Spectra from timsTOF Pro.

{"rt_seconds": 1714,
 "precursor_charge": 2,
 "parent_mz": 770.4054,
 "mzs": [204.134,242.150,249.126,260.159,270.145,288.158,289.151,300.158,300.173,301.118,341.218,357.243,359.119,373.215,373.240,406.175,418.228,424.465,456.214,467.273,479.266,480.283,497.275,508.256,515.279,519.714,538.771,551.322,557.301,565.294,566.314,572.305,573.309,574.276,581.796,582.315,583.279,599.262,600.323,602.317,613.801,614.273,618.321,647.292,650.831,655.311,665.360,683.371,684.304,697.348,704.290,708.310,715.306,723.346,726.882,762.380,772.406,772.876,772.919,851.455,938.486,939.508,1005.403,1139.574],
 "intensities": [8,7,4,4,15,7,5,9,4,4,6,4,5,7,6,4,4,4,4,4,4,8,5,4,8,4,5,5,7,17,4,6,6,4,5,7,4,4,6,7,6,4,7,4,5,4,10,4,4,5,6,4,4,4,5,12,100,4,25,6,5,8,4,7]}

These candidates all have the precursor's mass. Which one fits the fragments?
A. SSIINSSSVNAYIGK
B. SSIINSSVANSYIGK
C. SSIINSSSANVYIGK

Option A.

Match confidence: 0.99
Ion assignments: 204.13: y2+; 480.28: y4+; 551.32: y5+; 665.36: y6+; 851.46: y8+; 938.49: y9+; 1139.57: y11+; 683.37: y13++; 726.88: y14++; 288.16: b3+; 515.28: b5+; 602.32: b6+; 618.32: y12-NH3++; 270.15: b3-H2O+; 497.28: b5-H2O+; 260.16: a3+; 341.22: int. IIN